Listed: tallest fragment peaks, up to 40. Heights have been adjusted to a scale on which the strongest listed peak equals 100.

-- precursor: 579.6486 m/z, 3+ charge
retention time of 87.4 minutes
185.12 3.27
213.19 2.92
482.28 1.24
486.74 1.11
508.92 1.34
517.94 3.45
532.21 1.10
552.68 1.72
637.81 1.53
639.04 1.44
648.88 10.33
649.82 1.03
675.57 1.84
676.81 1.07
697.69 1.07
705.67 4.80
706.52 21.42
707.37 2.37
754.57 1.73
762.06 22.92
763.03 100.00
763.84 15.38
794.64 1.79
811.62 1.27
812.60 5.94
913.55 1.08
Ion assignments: 517.94 y9^2; 648.88 y11^2; 706.52 y12^2; 763.03 y13^2; 812.60 y14^2; 213.19 b2; 185.12 a2
Peptide: IVIDFDSINSR[Label:13C(6)15N(4)]PSQK[Label:13C(6)15N(2)]
Conf.: probable
PTMs: a heavy SILAC label on R11 and a heavy SILAC label on K15
Molecular formula: C63[13C]12H123N15[15N]6O25
Calculated monoisotopic mass: 1735.9224 Da
Error: +0.9 ppm
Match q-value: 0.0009
Protein: Deoxycytidylate deaminase (DCTD, P32321)
Neutral mass: 1735.924 Da

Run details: This sample is of Homo sapiens origin. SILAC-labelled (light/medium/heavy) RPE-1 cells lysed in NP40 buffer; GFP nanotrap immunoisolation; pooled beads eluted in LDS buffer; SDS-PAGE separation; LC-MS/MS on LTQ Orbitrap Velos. Conditions of this sample: strain: RPE-1; material: cell lysate; extract: GFP nanotrap immunoprecipitation; silac channels: GFP (light), GFP-SNX3 (medium), GFP-SNX12 (heavy). Digest: trypsin. Measured on LTQ Orbitrap Velos (CID). Fragment masses are of low resolution, good to about 0.5 m/z.